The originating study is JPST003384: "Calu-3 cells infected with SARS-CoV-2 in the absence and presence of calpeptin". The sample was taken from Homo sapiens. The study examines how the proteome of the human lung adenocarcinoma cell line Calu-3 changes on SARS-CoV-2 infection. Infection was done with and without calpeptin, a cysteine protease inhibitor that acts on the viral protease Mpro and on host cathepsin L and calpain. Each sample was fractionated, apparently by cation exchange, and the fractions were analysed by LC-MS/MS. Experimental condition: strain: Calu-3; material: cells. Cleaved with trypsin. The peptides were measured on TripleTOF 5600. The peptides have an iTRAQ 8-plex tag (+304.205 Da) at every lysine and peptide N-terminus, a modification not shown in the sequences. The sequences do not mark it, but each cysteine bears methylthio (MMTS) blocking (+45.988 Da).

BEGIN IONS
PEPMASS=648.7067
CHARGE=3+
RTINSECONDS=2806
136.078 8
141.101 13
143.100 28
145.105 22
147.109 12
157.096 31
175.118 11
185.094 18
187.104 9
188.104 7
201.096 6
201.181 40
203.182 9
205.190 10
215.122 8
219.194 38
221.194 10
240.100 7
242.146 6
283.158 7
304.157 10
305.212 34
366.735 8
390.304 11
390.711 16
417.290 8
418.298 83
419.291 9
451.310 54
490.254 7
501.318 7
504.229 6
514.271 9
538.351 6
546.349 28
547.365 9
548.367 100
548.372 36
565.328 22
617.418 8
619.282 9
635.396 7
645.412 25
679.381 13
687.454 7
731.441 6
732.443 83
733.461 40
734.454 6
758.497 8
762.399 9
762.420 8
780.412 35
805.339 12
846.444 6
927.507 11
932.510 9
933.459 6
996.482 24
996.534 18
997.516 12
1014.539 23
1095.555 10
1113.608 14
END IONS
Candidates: {"IM[Oxidation]NTFSVVPSPK": "99%"}
Modifications: oxidation on M2
Formula: C74[13C]14H146N20[15N]2O24S
Calculated mass: 1943.1011 Da
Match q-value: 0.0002
Precursor neutral mass: 1943.098 Da
Order not fixed by the main ion series: none
Fragment assignments: b1+ = 418.298, y4+ = 732.443, y1+ = 451.310, y2+ = 548.372, b4+ = 780.412, whole tag = 305.212, b6+ = 1014.539, b2+ = 565.328, b7+ = 1113.608, b3+ = 679.381, b6-NH3+ = 997.516, a1+ = 390.304, b5+ = 927.507, y4++ = 366.735, b4-H2O+ = 762.420, y3+ = 635.396